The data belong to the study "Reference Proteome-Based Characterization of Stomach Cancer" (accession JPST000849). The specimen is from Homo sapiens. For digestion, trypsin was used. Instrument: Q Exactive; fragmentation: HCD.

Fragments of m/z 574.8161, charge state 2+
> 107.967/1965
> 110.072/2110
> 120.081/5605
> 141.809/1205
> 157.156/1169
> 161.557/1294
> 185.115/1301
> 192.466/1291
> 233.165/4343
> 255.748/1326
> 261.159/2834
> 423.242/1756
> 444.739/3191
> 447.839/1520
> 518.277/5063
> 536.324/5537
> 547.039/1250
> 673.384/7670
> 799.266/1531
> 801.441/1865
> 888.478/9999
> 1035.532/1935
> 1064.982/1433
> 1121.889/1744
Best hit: IFSQHLQNR(+6) [confident]
PTMs: a heavy SILAC label on R9
Elemental formula: C44[13C]6H79N17O14
Calculated monoisotopic mass: 1147.6194 Da
Intensity explained: 75%
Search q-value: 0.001
From protein: Presequence protease, mitochondrial (PITRM1, Q5JRX3)
Protein positions: 216-224
Stretches of unproven order: Q7-R9
Fragment ions:
423.242,y_3
536.324,y_4
673.384,y_5
801.441,y_6
888.478,y_7
444.739,y_7^2+
1035.532,y_8
518.277,y_8^2+
261.159,b_2
233.165,a_2
110.072,imm. H
120.081,imm. F